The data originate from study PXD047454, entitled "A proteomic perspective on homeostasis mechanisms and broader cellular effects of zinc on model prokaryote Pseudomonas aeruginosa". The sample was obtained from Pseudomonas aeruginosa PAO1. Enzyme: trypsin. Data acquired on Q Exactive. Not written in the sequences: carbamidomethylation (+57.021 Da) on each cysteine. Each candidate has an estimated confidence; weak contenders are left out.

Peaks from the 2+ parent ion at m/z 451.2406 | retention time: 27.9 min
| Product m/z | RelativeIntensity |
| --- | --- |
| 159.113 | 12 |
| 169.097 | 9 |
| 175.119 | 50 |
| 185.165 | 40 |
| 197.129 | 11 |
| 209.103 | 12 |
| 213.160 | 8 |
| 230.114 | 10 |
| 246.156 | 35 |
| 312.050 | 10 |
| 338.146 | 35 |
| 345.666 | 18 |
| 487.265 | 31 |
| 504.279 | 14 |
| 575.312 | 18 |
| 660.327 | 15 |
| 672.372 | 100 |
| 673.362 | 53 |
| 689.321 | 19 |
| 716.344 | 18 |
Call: TQPAESLR
Certainty: high
PTMs: none | Matched intensity: 37% | Cleavages seen: 4 of 7 | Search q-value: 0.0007 | Residues whose order the peaks leave open: T1-Q2, E5-L7
Peak labels: y1 = 175.119, b2 = 230.114, y4 = 504.279, y5 = 575.312, y6 = 672.372